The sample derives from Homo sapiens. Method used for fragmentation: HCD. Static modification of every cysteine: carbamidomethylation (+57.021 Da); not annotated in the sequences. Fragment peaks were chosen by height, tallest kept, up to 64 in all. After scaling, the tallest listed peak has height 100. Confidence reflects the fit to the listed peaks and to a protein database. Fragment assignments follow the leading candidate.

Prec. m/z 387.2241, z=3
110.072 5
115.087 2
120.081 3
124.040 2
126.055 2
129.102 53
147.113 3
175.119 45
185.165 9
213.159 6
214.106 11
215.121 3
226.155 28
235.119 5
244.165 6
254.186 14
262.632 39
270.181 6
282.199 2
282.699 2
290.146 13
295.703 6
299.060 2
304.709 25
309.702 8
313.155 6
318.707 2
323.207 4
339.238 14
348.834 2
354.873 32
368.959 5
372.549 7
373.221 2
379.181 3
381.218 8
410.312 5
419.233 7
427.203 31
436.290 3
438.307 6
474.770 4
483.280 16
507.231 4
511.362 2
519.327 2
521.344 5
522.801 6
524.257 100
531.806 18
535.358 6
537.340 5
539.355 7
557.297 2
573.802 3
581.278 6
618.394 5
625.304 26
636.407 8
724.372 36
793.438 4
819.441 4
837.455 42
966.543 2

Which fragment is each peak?
175.119: y_1 +R | 290.146: y_2 +D | 427.203: y_3 +H | 214.106: y_3^2 | 524.257: y_4 +P | 262.632: y_4^2 | 625.304: y_5 +T | 313.155: y_5^2 | 724.372: y_6 +V | 837.455: y_7 +L | 419.233: y_7^2 | 483.280: y_8^2 +K | 531.806: y_9^2 +P | 354.873: y_9^3 | 323.207: b_3 +PPK | 436.290: b_4 +L | 535.358: b_5 +V | 636.407: b_6 +T | 318.707: b_6^2 | 507.231: y_4-NH3 | 819.441: y_7-H2O | 474.770: y_8-NH3^2 | 522.801: y_9-H2O^2 | 618.394: b_6-H2O | 309.702: b_6-H2O^2 | 381.218: precursor-H2O^3 | 185.165: internal-LV-CO | 213.159: internal-LV | 226.155: internal-PK | 235.119: internal-PH | 339.238: internal-PKL | 438.307: internal-PKLV | 539.355: internal-PKLVT | 110.072: imm. H

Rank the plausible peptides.
PPKLVTPHDR, 0.99